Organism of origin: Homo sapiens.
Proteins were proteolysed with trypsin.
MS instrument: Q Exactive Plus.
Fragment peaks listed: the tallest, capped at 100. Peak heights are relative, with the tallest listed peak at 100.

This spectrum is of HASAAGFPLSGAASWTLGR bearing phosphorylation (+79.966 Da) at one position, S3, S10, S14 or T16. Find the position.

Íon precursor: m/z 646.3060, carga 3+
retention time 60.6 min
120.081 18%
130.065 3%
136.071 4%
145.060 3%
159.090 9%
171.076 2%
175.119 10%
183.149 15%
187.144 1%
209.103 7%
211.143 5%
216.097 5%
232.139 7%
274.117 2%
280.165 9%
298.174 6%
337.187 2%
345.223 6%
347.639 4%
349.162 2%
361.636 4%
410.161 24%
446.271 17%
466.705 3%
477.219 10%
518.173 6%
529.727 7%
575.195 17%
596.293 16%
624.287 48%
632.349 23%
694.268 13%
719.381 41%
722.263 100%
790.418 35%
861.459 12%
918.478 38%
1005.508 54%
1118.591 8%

For b8(2+) at 410.161, b7 at 722.263 and y10 at 1005.508, S3 gives a match and placement on S10 gives none. A modification at S3 accounts for y6 at 719.381, b7 at 722.263 and y10 at 1005.508, whereas one at S14 does not. Fits S3, not T16: y6 at 719.381, b7 at 722.263 and y10 at 1005.508. Assigned site S3: HAS[Phospho]AAGFPLSGAASWTLGR.

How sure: 99%
Ion assignments: {"120.081": "imm F", "145.060": "int SG", "159.090": "imm W", "175.119": "y1", "183.149": "int PL-CO", "209.103": "b2", "211.143": "int PL", "216.097": "int SGA", "232.139": "y2", "274.117": "int SW", "280.165": "int PLS-H2O", "298.174": "int PLS", "345.223": "y3", "349.162": "b4-H3PO4", "361.636": "b7(2+)", "410.161": "b8(2+)", "446.271": "y4", "466.705": "b9(2+)", "477.219": "b6-H3PO4", "518.173": "b5", "529.727": "b11-H2O(2+)", "575.195": "b6", "624.287": "b7-H3PO4", "632.349": "y5", "694.268": "a7", "719.381": "y6", "722.263": "b7", "790.418": "y7", "861.459": "y8", "918.478": "y9", "1005.508": "y10", "1118.591": "y11"}